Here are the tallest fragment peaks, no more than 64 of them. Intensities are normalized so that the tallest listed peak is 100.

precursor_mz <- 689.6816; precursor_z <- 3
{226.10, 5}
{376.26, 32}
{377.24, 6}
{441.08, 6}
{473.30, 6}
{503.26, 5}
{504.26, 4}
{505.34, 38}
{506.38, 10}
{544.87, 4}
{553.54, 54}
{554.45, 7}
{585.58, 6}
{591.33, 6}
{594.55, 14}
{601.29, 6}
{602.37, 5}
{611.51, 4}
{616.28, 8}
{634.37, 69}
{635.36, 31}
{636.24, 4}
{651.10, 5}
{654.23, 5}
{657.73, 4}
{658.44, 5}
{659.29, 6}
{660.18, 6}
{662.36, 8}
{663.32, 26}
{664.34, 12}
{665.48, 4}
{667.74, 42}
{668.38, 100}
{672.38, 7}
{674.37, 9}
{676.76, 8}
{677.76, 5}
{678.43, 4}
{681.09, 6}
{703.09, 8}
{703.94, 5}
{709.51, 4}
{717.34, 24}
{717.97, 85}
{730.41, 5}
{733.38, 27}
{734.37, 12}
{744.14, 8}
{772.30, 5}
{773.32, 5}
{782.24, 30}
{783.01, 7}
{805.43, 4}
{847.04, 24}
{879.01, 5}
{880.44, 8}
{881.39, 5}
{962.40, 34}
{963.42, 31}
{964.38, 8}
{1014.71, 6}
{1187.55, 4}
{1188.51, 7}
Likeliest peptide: (+229.16)-C(+57.02)IC(+57.02)PSDPQFVEEK(+229.16)
Confidence in the match: near certain
Modifications: a TMT 6/10/11-plex tag on the N-terminus, carbamidomethylation on C1, carbamidomethylation on C3 and a TMT 6/10/11-plex tag on K13; Elemental formula: C84[13C]8H145N19[15N]2O28S2; Calculated monoisotopic mass: 2066.0218 Da; Backbone bonds with an ion: 9 of 12; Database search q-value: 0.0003; From protein: Protein phosphatase 1M (PPM1M, Q96MI6); Protein positions: 168-180; Organism: Homo sapiens
Fragment ions:
- y3, 634.37
- y7^2, 553.54
- b9^2, 667.74
- y2, 505.34
- b6, 962.40
- y1, 376.26
- y3 isotope, 635.36
- b11^2, 782.24
- y4, 733.38
- b3, 663.32
- b10^2, 717.34
- b8^2, 594.55
- b3 isotope, 664.34
- y4 isotope, 734.37
- y2 isotope, 506.38
- y3-H2O, 616.28
- y10^2, 703.09
- y5, 880.44
- y1 isotope, 377.24
- y9^2, 654.23
- y5 isotope, 881.39
- b2, 503.26
- b8, 1187.55

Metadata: The material is from Homo sapiens. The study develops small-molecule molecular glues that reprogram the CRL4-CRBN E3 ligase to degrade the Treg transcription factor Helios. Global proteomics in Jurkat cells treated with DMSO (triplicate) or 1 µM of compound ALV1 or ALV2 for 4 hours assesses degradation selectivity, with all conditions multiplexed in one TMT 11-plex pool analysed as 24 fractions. Recorded for this sample: run type: fraction series; strain: Jurkat; material: cells; health: T-cell acute lymphoblastic leukemia cell line; time: 4 hours; tmt channels: vehicle (DMSO) x3, ALV1 1 µM, ALV2 1 µM; fraction: 5. Digested with trypsin. Data were collected with CID fragmentation on Orbitrap Fusion Lumos. The fragment scans are low resolution (about ±0.5 m/z).